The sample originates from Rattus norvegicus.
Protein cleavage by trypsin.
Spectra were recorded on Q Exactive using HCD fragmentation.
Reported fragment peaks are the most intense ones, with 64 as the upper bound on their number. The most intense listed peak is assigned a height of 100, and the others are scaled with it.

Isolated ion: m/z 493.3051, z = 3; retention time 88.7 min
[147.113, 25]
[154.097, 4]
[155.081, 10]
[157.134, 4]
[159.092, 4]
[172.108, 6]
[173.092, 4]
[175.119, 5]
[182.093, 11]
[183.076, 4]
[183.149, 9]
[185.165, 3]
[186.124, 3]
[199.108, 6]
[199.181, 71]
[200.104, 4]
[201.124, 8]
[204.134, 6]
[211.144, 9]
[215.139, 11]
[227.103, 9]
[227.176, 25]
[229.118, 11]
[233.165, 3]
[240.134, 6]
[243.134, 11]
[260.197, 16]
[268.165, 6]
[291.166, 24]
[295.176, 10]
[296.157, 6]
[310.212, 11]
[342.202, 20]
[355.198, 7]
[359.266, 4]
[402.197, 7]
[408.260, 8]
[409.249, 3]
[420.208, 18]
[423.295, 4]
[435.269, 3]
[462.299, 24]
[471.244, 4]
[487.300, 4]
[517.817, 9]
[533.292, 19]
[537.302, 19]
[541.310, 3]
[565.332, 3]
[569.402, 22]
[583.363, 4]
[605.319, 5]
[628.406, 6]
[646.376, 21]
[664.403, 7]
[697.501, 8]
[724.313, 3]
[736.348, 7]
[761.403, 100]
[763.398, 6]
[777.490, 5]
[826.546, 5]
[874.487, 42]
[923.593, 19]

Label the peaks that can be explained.
147.113	y1
260.197	y2
359.266	y3
569.402	y5
697.501	y6
826.546	y7
923.593	y8
462.299	y8^2
583.363	y10^2
200.104	b2
517.817	y9-H2O^2
182.093	b2-H2O
183.076	b2-NH3
295.176	b3-H2O
296.157	b3-NH3
408.260	b4-H2O
409.249	b4-NH3
537.302	b5-H2O
763.398	b7-H2O
172.108	a2
487.300	prec-H2O^3
310.212	internal PIV
355.198	internal PEK
423.295	internal PIVL
565.332	internal PEKPI
664.403	internal PEKPIV

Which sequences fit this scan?
QAILEPEKPIVLK, probability 99%
Looks chimeric with: ILDLIESGK, 2+, precursor 494.29. Ions: y2 204.134, b2 227.176, y3 291.166, b3 342.202, y4 420.208, y5 533.292, y6 646.376, y7 761.403, y8 874.487